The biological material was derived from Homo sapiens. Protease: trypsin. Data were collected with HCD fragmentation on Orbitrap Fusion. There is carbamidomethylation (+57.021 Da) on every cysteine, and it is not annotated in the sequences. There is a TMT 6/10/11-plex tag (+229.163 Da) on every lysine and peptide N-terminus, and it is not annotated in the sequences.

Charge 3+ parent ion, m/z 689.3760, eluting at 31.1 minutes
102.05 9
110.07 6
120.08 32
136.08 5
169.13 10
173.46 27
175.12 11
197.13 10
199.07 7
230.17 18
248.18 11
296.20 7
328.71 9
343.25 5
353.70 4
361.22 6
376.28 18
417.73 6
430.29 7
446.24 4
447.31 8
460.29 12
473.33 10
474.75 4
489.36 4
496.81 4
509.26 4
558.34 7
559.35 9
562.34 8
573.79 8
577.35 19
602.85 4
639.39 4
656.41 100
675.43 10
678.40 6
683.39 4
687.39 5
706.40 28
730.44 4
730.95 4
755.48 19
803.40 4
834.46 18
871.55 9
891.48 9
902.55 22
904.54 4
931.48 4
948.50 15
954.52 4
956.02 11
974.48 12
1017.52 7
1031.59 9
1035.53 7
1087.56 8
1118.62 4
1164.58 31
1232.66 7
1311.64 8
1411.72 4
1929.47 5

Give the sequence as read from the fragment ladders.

The neutral mass is 2065.106 Da for the 3+ precursor at m/z 689.3760.

Here is the y series, read from the C-terminus and starting from water plus a proton (19.018):
y1 175.12: +156.10 = R
y3 361.22: +186.10 = possibly S + V
y4 460.29: +99.07 = V
y5 559.35: +99.06 = V
y6 656.41: +97.06 = P
y7 755.48: +99.07 = V
y8 902.55: +147.07 = F
y9 1031.59: +129.04 = E
y10 1118.62: +87.03 = S
y 1232.66: +114.04 = a mass that would fit N, or G + G
From the last y ion to the whole peptide (MH+): 833.45 = a stretch of undetermined residues

b ions read from the N-terminal end; the starting point is a proton (1.007):
b1 343.25: +342.24 = L/I with the terminal +229.16
b2 430.29: +87.04 = S
b3 577.35: +147.06 = F
b4 706.40: +129.05 = E
b5 834.46: +128.06 = Q
b6 891.48: +57.02 = G
b7 948.50: +57.02 = G
b8 1035.53: +87.03 = S
b9 1164.58: +129.05 = E
b10 1311.64: +147.06 = F

These singly charged ions give only part of the sequence: LSFEQGGSEFVPVV<186.10>R. Leu and Ile weigh the same, so both are written L.

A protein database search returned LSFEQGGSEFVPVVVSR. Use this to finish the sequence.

186.10: VS, 186.100 by calculation
Peptide mass: 2065.105 Da (calculated).

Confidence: firm, 99%
Identified fragments: 175.12: y1; 361.22: y3; 460.29: y4; 559.35: y5; 656.41: y6; 328.71: y6²⁺; 755.48: y7; 902.55: y8; 1031.59: y9; 1118.62: y10; 1232.66: y12; 343.25: b1; 430.29: b2; 577.35: b3; 706.40: b4; 834.46: b5; 891.48: b6; 948.50: b7; 1035.53: b8; 1164.58: b9; 1311.64: b10; 1017.52: b8-H2O; 678.40: a4; 169.13: internal-VP-CO; 197.13: internal-VP; 296.20: internal-VPV; 102.05: imm(E); 120.08: imm(F); 230.17: whole tag